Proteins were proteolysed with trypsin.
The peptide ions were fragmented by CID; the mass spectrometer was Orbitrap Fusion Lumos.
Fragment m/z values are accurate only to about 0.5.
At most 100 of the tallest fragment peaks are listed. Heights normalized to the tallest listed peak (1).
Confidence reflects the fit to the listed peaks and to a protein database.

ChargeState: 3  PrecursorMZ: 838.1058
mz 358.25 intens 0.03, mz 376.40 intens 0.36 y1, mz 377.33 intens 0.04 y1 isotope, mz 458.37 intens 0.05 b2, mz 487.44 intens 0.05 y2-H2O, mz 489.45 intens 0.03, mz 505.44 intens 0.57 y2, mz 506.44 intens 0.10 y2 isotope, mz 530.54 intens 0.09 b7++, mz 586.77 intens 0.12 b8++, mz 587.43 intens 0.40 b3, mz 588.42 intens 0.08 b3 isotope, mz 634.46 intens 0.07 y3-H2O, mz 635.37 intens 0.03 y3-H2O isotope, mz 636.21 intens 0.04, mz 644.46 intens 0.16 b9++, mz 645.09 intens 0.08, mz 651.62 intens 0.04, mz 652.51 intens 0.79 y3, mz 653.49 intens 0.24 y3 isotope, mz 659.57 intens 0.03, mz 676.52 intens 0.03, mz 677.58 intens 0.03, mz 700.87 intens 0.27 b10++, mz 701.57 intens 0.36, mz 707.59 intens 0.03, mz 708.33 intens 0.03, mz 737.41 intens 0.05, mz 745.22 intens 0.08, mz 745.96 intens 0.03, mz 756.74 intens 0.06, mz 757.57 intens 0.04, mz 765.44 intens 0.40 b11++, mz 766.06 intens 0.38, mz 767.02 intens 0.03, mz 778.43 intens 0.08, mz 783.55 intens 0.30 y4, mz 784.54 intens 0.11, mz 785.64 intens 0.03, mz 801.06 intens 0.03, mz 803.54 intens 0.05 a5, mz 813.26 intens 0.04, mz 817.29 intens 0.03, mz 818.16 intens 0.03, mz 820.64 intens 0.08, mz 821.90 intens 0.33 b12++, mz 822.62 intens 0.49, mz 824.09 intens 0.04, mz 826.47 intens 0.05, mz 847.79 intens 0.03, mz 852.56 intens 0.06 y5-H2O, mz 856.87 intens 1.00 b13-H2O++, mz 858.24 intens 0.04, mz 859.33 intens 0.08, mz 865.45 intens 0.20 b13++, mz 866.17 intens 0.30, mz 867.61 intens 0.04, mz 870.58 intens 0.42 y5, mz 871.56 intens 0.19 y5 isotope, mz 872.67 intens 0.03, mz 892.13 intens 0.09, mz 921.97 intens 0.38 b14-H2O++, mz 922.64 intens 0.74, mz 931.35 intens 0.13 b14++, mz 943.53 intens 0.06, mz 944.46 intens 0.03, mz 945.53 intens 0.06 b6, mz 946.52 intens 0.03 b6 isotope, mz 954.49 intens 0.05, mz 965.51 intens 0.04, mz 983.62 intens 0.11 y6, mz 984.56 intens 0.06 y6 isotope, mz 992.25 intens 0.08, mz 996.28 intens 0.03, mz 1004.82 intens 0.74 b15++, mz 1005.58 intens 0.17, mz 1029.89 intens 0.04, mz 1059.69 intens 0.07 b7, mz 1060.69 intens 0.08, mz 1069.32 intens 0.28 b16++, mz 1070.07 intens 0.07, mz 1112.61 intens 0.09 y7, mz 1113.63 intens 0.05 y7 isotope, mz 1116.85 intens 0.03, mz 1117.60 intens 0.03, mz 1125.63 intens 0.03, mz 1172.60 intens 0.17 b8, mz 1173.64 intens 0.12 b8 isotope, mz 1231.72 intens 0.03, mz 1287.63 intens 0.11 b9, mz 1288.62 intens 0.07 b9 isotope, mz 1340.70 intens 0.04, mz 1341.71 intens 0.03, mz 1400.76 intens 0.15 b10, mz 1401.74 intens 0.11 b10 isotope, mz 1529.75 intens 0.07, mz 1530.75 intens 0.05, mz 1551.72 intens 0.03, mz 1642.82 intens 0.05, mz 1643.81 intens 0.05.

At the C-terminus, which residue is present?
Lysine, symbol K.

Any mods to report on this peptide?
Yep: a TMT 6/10/11-plex tag on the N-terminus and a TMT 6/10/11-plex tag on K17.

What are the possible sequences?
  [TMT6plex]-EVEPFNNIDIEISMFEK[TMT6plex] | 99%

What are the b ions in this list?
b2, b3, b6, b7, b8, b9, b10, b11, b12, b13, b14, b15 and b16.

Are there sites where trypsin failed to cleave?
None.

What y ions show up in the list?
y1, y2, y3, y4, y5, y6 and y7.

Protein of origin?
Structural maintenance of chromosomes flexible hinge domain-containing protein 1 (SMCHD1, A6NHR9), residues 367 to 383.